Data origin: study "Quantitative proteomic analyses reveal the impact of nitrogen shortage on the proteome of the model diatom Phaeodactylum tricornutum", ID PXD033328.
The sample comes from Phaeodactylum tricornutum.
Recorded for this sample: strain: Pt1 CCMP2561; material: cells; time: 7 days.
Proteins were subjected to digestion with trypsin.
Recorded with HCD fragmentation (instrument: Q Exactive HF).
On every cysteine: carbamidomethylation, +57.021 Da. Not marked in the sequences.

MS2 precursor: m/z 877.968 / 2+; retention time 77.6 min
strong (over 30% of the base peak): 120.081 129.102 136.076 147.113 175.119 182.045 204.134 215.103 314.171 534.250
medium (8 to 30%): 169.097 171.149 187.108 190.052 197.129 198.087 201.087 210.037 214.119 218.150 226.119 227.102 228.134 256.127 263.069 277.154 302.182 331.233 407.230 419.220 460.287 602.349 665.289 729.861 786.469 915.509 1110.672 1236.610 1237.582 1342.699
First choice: VDVVNGANAEAIEAAIAK [firm]
Modified residues: none
Monoisotopic mass: 1753.9210 Da
Explained intensity: 36%
Backbone bonds with an ion: 9 of 17
Observed mass: 1753.921 Da
Residues whose order the peaks leave open: V1-D2, N5-A9, A11-I12, E13-A15
Annotation:
ion	m/z
y1	147.113
y2	218.150
y3	331.233
y6	602.349
y8	786.469
y9	915.509
y14	1342.699
b2	215.103
b3	314.171
y1-H2O	129.102
a2	187.108